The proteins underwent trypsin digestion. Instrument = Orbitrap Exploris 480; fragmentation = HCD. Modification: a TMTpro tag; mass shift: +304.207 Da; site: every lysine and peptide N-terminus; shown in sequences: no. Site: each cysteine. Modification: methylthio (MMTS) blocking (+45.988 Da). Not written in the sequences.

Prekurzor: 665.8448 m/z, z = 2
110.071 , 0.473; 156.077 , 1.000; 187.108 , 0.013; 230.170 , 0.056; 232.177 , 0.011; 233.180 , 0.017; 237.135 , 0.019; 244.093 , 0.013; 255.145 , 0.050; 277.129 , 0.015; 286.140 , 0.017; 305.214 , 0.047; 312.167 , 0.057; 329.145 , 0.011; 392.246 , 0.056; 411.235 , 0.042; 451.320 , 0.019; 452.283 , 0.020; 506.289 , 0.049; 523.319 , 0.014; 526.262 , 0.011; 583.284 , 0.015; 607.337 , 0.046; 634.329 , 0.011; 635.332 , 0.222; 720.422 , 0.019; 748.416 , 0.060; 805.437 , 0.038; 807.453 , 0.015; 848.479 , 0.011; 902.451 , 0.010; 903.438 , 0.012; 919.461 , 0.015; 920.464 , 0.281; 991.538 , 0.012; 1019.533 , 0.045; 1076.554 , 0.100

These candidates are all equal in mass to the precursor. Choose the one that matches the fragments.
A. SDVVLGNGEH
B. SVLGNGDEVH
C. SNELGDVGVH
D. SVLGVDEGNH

Choice C, SNELGDVGVH. b and y ions matched in the spectrum: 2 for A, 4 for B, 14 for C and 2 for D.

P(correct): 0.99
Marked peaks: 156.077 = y1; 255.145 = y2; 312.167 = y3; 411.235 = y4; 526.262 = y5; 583.284 = y6; 392.246 = b1; 506.289 = b2; 635.332 = b3; 748.416 = b4; 805.437 = b5; 920.464 = b6; 1019.533 = b7; 1076.554 = b8; 237.135 = y2-H2O; 902.451 = b6-H2O; 903.438 = b6-NH3; 607.337 = a3; 720.422 = a4; 991.538 = a7; 244.093 = int NE; 286.140 = int LGD; 329.145 = int GDVG; 110.071 = H immonium; 305.214 = intact tag